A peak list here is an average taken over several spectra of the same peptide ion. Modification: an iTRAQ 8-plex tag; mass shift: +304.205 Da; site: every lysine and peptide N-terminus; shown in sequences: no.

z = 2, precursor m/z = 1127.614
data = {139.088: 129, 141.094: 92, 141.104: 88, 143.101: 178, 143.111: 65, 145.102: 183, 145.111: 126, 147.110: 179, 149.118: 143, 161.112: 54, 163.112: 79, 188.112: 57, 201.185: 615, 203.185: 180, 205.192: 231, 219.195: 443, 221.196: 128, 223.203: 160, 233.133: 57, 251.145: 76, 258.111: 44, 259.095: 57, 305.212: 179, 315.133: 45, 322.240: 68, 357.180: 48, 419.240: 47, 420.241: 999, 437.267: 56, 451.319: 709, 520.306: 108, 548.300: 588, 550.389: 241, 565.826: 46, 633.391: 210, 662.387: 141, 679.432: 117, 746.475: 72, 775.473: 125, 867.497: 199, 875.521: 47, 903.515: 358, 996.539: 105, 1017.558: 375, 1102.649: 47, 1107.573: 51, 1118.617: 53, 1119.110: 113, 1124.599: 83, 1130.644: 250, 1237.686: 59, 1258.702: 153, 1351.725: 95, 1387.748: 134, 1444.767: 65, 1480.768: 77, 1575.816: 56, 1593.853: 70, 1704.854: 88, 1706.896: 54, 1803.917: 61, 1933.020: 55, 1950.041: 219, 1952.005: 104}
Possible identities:
#1 DQLLENLQEGMEVK	near certain
Modifications: only the fixed ones; Formula: C83[13C]14H164N24[15N]2O32S; Calculated mass: 2253.2136 Da; Bonds covered: 13 of 13; Source protein: Small ribosomal subunit protein bS1 (rpsA, P0AG67); Residues: 183-196; Species: Escherichia coli; Residues whose order the peaks leave open: none
Fragment assignments: 258.111 -> int. QE; 305.212 -> tag ion; 315.133 -> int. QEG; 357.180 -> int. LEN; 420.241 -> b1; 451.319 -> y1; 520.306 -> a2; 548.300 -> b2; 550.389 -> y2; 633.391 -> a3; 679.432 -> y3; 867.497 -> y5; 875.521 -> a5; 903.515 -> b5; 996.539 -> y6; 1017.558 -> b6; 1102.649 -> a7; 1107.573 -> y7-NH3; 1118.617 -> precursor-H2O²⁺; 1119.110 -> precursor-NH3²⁺; 1124.599 -> y7; 1130.644 -> b7; 1237.686 -> y8; 1258.702 -> b8; 1351.725 -> y9; 1387.748 -> b9; 1444.767 -> b10; 1480.768 -> y10; 1575.816 -> b11; 1593.853 -> y11; 1704.854 -> b12; 1803.917 -> b13

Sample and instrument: The analysed material came from Escherichia coli. Which fragmentation method? HCD.